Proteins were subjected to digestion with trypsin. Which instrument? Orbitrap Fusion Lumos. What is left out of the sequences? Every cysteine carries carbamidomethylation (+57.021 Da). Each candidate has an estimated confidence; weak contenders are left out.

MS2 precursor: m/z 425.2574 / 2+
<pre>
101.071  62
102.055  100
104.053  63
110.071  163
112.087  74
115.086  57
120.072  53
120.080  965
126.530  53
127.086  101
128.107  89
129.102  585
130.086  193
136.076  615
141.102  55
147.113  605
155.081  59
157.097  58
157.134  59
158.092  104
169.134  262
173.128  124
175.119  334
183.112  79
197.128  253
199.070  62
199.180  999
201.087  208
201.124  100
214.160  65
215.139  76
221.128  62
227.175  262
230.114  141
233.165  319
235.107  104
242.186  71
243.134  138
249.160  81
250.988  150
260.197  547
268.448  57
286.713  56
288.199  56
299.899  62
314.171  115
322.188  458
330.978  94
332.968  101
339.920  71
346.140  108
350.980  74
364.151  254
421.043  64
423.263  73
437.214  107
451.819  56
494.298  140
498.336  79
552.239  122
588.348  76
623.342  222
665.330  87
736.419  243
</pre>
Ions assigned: 147.113 (y1), 260.197 (y2), 423.263 (y3), 494.298 (y4), 623.342 (y5), 736.419 (y6), 227.175 (b2), 129.102 (y1-18), 130.086 (y1-17), 242.186 (y2-18), 199.180 (a2), 314.171 (int LEA), 346.140 (int EAY-18), 364.151 (int EAY), 102.055 (imm E), 136.076 (imm Y)
Match: ILEAYLK
Certainty: high, 98%
PTMs: none; Precursor error: -0.6 ppm; Share of listed intensity explained: 45%